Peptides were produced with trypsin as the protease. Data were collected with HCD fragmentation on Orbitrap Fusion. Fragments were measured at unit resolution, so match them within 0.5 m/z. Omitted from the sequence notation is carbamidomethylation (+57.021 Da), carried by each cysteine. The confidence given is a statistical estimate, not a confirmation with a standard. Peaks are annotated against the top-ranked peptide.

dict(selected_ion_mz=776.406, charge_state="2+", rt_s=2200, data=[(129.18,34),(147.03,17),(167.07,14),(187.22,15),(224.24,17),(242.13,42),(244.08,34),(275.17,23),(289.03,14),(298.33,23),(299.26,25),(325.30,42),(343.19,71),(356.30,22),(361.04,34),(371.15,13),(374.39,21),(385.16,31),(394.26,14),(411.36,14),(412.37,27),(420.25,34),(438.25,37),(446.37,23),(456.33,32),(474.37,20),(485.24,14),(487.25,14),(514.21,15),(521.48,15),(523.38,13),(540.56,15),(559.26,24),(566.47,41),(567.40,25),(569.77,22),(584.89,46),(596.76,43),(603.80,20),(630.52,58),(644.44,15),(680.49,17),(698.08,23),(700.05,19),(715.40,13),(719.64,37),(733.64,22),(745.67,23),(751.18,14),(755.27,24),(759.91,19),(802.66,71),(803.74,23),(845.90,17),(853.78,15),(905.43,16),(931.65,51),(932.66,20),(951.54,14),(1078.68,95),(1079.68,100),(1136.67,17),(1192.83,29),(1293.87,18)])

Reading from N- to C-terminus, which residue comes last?
It is lysine (K).

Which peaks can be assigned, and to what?
147.03 [y(1)], 275.17 [y(2)], 374.39 [y(3)], 559.26 [y(5)], 630.52 [y(6)], 745.67 [y(7)], 802.66 [y(8)], 931.65 [y(9)], 1078.68 [y(10)], 596.76 [y(11) 2+], 361.04 [b(4)], 474.37 [b(5)], 129.18 [y(1)-H2O], 356.30 [y(3)-H2O], 242.13 [b(3)-H2O], 343.19 [b(4)-H2O], 456.33 [b(5)-H2O], 446.37 [a(5)], 803.74 [y(8) isotope], 932.66 [y(9) isotope]

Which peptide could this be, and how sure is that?
GTTTLFEGDAANVKK [very high]

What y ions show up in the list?
y1, y2, y3, y5, y6, y7, y8, y9, y10 and y11.